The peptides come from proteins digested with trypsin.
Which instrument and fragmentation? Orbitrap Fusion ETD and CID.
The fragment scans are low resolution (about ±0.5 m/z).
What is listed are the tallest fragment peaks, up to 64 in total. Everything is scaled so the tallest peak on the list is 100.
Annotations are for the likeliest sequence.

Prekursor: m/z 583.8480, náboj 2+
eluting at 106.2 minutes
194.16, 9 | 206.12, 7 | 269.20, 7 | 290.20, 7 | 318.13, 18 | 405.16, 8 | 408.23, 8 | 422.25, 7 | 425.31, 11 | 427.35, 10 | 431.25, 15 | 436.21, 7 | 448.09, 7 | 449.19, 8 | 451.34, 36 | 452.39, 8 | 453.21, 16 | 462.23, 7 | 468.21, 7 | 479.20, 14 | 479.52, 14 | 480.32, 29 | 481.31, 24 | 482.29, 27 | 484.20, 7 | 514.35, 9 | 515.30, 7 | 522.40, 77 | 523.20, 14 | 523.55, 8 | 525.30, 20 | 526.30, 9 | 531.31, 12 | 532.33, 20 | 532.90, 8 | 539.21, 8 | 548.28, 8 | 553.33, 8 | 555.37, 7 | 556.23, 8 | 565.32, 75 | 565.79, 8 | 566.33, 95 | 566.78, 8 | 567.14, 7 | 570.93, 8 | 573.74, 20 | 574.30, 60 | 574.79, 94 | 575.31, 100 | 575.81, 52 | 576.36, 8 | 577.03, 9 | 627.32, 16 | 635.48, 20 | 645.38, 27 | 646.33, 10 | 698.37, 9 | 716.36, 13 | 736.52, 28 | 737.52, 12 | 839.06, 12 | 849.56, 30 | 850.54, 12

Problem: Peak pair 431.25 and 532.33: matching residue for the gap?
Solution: Peak-to-peak difference 101.08; matches threonine (T), residue mass 101.05.

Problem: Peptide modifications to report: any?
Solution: Yes. Modification entry: an iTRAQ 8-plex tag on K7.

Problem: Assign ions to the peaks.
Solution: 290.20 (a2); 318.13 (b2); 425.31 (y5^2); 431.25 (b3); 451.34 (y1); 452.39 (y1 M+1); 514.35 (b4-H2O); 522.40 (y2); 532.33 (b4); 575.31 (p-H2O^2); 627.32 (b5-H2O); 635.48 (y3); 645.38 (b5); 646.33 (b5 M+1); 698.37 (b6-H2O); 716.36 (b6); 736.52 (y4); 737.52 (y4 M+1); 849.56 (y5); 850.54 (y5 M+1)

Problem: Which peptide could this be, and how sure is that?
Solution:
1) WMLTLAK(itraq8) [very high, 98%]